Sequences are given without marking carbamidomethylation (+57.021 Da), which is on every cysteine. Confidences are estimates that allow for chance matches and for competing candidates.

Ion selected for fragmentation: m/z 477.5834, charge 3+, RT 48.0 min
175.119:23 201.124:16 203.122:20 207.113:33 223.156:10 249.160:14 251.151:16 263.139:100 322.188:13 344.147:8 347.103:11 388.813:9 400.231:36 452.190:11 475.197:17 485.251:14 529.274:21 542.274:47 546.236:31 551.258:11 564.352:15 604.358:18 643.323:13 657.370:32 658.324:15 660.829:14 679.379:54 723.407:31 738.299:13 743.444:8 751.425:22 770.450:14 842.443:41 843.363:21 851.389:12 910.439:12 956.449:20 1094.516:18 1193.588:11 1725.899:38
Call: SFIANM(ox)FGFRPK, 90%
Mods: oxidation on M6; Molecular formula: C67H99N17O16S; Theoretical neutral mass: 1429.7176 Da; Bonds covered: 3 of 11; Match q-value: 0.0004; From protein: LemA family protein (lemA, A0A0B7H0X4); Precursor neutral mass: 1429.728 Da; Stretches of unproven order: S1-I3, A4-M6, G8-K12
Assignments: y9++ at 542.274 | a2 at 207.113 | y6 at 751.425 | y5 at 604.358

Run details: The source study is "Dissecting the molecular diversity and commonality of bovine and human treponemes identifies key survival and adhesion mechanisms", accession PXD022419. The sample: organism: Treponema phagedenis; material: cell pellet. Proteins were digested with trypsin. The mass spectrometer used for acquisition was Q Exactive.